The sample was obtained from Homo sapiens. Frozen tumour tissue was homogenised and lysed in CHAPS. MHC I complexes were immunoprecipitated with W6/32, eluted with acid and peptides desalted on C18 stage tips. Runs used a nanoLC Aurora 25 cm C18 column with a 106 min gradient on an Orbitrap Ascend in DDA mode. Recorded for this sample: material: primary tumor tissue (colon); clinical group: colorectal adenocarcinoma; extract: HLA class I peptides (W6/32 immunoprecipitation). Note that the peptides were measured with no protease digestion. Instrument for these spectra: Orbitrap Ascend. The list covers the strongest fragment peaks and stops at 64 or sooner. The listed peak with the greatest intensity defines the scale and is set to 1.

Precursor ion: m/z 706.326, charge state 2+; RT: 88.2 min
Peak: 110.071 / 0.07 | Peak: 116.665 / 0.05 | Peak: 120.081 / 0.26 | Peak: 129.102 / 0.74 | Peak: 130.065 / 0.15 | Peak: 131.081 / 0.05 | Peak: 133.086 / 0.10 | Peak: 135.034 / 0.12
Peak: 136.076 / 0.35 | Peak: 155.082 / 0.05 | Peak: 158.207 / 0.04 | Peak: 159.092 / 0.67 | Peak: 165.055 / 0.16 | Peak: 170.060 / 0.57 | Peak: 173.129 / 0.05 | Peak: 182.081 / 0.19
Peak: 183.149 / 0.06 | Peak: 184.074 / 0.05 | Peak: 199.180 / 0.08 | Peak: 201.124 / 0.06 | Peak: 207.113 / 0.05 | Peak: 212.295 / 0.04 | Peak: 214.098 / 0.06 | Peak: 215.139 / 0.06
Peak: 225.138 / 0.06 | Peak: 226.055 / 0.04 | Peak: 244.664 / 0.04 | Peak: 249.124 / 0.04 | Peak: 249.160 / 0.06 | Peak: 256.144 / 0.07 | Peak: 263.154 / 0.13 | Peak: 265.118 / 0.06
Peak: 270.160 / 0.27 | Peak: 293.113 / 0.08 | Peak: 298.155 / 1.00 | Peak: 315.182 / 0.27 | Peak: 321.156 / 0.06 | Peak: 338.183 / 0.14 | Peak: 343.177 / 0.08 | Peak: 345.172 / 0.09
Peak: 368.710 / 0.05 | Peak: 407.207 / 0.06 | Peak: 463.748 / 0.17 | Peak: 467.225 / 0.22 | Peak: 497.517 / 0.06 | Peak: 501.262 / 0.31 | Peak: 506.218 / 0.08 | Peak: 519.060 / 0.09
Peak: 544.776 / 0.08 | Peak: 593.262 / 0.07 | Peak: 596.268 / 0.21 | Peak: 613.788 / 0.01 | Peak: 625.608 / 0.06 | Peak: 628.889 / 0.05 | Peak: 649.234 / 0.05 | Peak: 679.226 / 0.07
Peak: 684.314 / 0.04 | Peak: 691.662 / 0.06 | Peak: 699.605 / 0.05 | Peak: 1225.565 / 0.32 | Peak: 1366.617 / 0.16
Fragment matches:
  182.081 y1 +Y
  338.183 y2 +R
  467.225 y3 +E
  596.268 y4 +E
  1225.565 y8
  315.182 b2 +WK
  501.262 b3 +W
  321.156 y2-17
  298.155 b2-17
  136.076 imm. Y
  159.092 imm. W
Peptide call: WKWWEEERY - 0.99
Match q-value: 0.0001
Protein's organism: Homo sapiens
Measured neutral mass: 1410.637 Da